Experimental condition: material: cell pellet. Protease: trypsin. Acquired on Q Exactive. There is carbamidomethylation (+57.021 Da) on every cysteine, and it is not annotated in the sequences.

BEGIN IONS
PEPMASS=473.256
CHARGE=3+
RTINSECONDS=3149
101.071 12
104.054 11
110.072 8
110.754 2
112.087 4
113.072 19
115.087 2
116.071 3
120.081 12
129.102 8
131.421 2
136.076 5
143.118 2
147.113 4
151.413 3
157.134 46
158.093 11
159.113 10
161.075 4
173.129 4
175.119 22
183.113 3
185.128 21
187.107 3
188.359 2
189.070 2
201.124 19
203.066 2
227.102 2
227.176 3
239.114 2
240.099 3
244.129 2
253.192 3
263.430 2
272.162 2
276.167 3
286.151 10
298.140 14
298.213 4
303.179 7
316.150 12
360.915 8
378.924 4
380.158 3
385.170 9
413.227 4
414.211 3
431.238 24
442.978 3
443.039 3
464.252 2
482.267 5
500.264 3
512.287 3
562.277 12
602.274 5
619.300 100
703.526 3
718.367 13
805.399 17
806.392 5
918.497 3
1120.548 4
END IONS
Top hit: ALISDISVGMQQR
Estimated probability: 99%
Alternatives: -
Elemental formula: C59H104N18O20S
Monoisotopic mass: 1416.7395 Da
Intensity explained: 75%
Neutral mass: 1416.746 Da
Identified fragments:
| m/z | ion |
|---|---|
| 619.300 | y5 |
| 157.134 | a2 |
| 431.238 | y3 |
| 175.119 | y1 |
| 185.128 | b2 |
| 201.124 | internal IS |
| 805.399 | y7 |
| 298.140 | internal ISD-H2O |
| 718.367 | y6 |
| 562.277 | y4 |
| 316.150 | internal ISD |
| 101.071 | imm. Q |
| 158.093 | y1-NH3 |
| 104.054 | imm. M |
| 159.113 | internal SV-CO |
| 286.151 | y2-NH3 |
| 303.179 | y2 |
| 482.267 | b5-H2O |
| 602.274 | y5-NH3 |
| 413.227 | y3-H2O |
| 173.129 | internal IS-CO |
| 1120.548 | y10 |
| 161.075 | internal GM-CO |
| 112.087 | imm. R-NH3 |
| 298.213 | b3 |
| 414.211 | y3-NH3 |
| 183.113 | internal IS-H2O |
| 187.107 | internal SV |
| 227.176 | internal LI |
| 189.070 | internal GM |
| 203.066 | internal SD |
| 244.129 | internal SVG |